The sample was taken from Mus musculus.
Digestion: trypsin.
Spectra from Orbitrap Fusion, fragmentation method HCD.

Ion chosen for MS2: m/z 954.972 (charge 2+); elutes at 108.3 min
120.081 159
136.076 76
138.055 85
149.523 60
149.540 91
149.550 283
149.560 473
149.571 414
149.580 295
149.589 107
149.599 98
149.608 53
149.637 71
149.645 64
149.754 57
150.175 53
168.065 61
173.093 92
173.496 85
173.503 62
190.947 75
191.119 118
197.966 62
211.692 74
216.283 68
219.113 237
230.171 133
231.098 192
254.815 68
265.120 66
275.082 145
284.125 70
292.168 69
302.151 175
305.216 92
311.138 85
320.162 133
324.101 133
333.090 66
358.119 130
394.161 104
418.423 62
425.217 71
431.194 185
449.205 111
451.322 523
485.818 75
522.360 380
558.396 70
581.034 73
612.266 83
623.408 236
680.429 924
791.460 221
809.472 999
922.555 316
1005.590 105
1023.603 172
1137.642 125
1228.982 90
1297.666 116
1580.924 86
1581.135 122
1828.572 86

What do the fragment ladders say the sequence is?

At charge 2+, a precursor m/z of 954.972 gives a neutral mass of 1907.929 Da.

Series: y; read from: C-terminus; start: water plus a proton (19.018):
y1 451.322: +432.304 = K(+304.21)
y2 522.360: +71.038 = A
y3 623.408: +101.048 = T
y4 680.429: +57.021 = G
y5 809.472: +129.043 = E
y6 922.555: +113.083 = L/I
y7 1023.603: +101.048 = T
y8 1137.642: +114.039 = N
Last y ion to whole peptide (MH+): 771.29 = an unread stretch

b ions, from the N-terminus, starting at a proton (1.007):
b2 219.113: +218.106 = perhaps A + F (order unknown)
b3 320.162: +101.049 = T
b4 449.205: +129.043 = E
b5 612.266: +163.061 = Y

The complement of y 1137.642 lies 160.04 from b 612.266: C(+57.02)

The steps fix [gap 218.106]TEYC(cam)NTLEGTAK(tmtpro), where a mass stands for residues that they leave open. I and L are not distinguished.

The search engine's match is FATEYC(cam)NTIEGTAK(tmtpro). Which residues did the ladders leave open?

The gap of 218.106 is FA, calculated 218.106.
Its calculated mass is 1907.926 Da, and the precursor gives 1907.929.

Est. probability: 99%
Peak assignments:
120.081  imm. F
136.076  imm. Y
173.093  int AT
191.119  a2
219.113  b2
231.098  int TE
275.082  int C(cam)N
292.168  a3
302.151  b3-H2O
305.216  cleaved tag
320.162  b3
324.101  int YC(cam)
394.161  int TEY
431.194  b4-H2O
449.205  b4
451.322  y1
522.360  y2
612.266  b5
623.408  y3
680.429  y4
791.460  y5-H2O
809.472  y5
922.555  y6
1005.590  y7-H2O
1023.603  y7
1137.642  y8